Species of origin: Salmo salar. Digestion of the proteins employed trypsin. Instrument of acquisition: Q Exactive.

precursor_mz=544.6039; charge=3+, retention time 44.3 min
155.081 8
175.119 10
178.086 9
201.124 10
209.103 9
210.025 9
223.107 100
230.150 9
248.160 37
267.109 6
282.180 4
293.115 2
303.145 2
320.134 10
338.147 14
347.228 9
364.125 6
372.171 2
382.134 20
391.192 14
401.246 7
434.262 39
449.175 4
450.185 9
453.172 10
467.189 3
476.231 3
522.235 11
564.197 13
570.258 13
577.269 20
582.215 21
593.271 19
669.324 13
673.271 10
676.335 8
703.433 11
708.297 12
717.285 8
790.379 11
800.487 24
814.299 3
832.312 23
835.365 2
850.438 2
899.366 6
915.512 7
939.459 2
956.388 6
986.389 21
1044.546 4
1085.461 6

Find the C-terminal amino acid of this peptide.
K, that is, lysine.

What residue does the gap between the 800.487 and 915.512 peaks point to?
Between the peaks lies a gap of 115.025, matching aspartate (D), for which the residue mass is 115.027.

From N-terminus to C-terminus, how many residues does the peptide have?
Residue count: 15.

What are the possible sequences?
SYEAHEDPGVISVTK
Reliability: high

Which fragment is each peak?
PG internal: 155.081
IS internal: 201.124
AH internal: 209.103
a2: 223.107
y2-H2O: 230.150
y2: 248.160
HE internal: 267.109
YE internal: 293.115
EAH-H2O internal: 320.134
EAH internal: 338.147
y3: 347.228
HED-H2O internal: 364.125
HED internal: 382.134
y4: 434.262
AHED internal: 453.172
EAHE internal: 467.189
y7: 703.433
b6: 717.285
y8: 800.487
b7-H2O: 814.299
b7: 832.312
y9: 915.512
b9: 986.389
y10: 1044.546
b10: 1085.461

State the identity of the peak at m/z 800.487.
Peak m/z 800.487 -> y8: the last 8 residues (PGVISVTK), charge 1+.

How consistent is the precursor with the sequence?
m/z calculated: 544.6019. Resulting error: +3.7 ppm.

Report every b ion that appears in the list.
b6, b7, b9 and b10.